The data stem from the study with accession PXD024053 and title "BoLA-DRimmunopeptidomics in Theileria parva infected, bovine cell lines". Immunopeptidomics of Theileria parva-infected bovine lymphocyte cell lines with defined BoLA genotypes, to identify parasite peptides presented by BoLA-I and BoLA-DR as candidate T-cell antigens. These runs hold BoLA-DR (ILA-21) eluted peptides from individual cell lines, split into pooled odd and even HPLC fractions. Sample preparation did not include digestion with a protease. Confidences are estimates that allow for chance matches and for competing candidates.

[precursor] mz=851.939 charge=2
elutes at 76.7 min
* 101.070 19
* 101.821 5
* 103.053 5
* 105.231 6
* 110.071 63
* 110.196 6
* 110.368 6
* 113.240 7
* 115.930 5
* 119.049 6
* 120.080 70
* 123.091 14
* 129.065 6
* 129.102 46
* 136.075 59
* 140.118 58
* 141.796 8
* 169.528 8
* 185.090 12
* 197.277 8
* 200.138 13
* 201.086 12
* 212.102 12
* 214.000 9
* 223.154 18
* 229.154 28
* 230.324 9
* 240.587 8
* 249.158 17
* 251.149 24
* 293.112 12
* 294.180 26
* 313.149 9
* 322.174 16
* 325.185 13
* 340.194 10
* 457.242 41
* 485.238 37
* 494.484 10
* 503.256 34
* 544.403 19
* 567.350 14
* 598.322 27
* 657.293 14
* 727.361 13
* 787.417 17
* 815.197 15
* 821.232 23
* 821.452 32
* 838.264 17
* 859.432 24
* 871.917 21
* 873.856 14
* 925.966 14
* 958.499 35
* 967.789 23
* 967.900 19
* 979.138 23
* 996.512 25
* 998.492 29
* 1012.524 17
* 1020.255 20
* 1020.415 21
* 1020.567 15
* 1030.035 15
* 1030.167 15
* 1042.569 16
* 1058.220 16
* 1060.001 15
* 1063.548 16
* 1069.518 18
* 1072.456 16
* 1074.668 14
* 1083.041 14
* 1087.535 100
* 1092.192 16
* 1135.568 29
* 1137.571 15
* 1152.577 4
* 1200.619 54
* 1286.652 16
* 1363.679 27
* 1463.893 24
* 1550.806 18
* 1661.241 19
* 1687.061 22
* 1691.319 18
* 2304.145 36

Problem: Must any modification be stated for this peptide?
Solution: No, none.

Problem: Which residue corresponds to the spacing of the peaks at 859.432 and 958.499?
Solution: The residue mass of valine (V) is 99.068, which matches the gap of 99.067.

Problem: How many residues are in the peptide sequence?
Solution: Its length is 14 residues.

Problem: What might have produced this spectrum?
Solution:
1. EPLYIEVDQIYHLA [very high]

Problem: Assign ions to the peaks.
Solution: b9+ 1087.535, imm. H 110.071, imm. Y 136.075, b10+ 1200.619, b4-H2O+ 485.238, y8+ 958.499, b4+ 503.256, b11+ 1363.679, b5-H2O+ 598.322, y7+ 859.432, imm. Q 101.070, b9-H2O+ 1069.518, y13++ 787.417, b3-H2O+ 322.174, b6-H2O+ 727.361, y3+ 340.194

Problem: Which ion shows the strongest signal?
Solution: The ion observed at m/z 1087.535 is b9+. It represents the first 9 residues (EPLYIEVDQ), charge 1+.

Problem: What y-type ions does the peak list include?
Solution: y3, y7, y8 and y13.

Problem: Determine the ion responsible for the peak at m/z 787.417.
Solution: m/z 787.417 is due to y13++, that is, the last 13 residues (PLYIEVDQIYHLA), charge 2+.

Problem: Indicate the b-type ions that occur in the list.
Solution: b4, b9, b10 and b11.